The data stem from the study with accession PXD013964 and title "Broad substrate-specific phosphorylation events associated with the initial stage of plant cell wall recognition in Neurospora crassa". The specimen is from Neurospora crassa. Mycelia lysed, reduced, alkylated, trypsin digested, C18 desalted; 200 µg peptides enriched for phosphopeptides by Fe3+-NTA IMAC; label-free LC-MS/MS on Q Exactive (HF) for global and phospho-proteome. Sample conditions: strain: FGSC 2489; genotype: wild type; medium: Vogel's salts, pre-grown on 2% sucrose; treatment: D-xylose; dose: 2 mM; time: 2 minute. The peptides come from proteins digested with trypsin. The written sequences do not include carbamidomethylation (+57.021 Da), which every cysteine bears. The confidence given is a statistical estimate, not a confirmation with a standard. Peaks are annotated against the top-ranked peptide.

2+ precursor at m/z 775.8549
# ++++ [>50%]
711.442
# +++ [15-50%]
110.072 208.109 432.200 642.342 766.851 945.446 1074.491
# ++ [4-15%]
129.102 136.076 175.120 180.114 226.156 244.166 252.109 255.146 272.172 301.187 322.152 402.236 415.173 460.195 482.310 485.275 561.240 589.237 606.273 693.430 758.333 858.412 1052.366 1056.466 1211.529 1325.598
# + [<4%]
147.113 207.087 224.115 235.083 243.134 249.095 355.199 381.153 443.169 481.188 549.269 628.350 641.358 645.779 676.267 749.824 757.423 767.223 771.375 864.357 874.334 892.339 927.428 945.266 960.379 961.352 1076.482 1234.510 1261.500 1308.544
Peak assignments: [(175.120, "y1 +R"), (272.172, "y2 +P"), (482.310, "y4 +PL"), (642.342, "y5 +C"), (771.375, "y6 +E"), (858.412, "y7 +S"), (945.446, "y8 +S"), (1074.491, "y9 +E"), (1211.529, "y10 +H"), (1325.598, "y11 +N"), (606.273, "b5"), (255.146, "y2-NH3"), (927.428, "y8-H2O"), (1056.466, "y9-H2O"), (1308.544, "y11-NH3"), (208.109, "b2-H2O"), (322.152, "b3-H2O"), (460.195, "b4-NH3"), (589.237, "b5-NH3"), (676.267, "b6-NH3"), (892.339, "b8-NH3"), (1052.366, "b9-NH3"), (766.851, "prec-H2O 2+"), (224.115, "NH-CO internal"), (252.109, "NH internal"), (381.153, "NHE internal"), (110.072, "immonium H")]
Sequence: QPNHESSECPLPR [0.99]
Mods: only the fixed ones | Molecular formula: C63H99N21O23S | Precursor mass error: +0.6 ppm | Explained intensity: 53% | Bond coverage: 10 of 12 | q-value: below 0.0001 | Protein: Zinc knuckle domain-containing protein (NCU05800, V5ILT0) | Protein positions: 34-46 | Protein's organism: Neurospora crassa | Neutral mass: 1549.695 Da | Order not shown by the fragments: Q1-P2, P10-L11